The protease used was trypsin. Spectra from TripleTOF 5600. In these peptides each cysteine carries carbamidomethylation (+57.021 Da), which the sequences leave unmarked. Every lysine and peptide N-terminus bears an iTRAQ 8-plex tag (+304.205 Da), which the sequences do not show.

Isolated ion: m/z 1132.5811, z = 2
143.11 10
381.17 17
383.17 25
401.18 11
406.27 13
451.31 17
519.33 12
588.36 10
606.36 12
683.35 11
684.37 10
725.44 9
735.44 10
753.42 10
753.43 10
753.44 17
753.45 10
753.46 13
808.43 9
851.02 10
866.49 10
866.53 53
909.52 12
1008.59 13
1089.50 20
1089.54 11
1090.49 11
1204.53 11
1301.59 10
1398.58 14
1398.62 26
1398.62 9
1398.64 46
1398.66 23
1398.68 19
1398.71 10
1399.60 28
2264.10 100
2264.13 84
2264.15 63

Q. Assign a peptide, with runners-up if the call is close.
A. TISFIPPDGSFDLMTYR - 99%

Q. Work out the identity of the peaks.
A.
406.27: b1+
519.33: b2+
588.36: b3-H2O+
606.36: b3+
683.35: y5+
735.44: b4-H2O+
753.45: b4+
866.53: b5+
1089.50: y9+
1090.49: y9+ 13C
1204.53: y10+
1301.59: y11+
1398.64: y12+
2264.15: precursor+

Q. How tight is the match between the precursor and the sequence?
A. Using the theoretical m/z of 1132.5824, one obtains an error of -1.1 ppm.

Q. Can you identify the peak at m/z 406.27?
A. The signal at m/z 406.27 is annotated b1+: the first residue (T), charge 1+.

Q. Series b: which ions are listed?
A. b1, b2, b3, b4 and b5.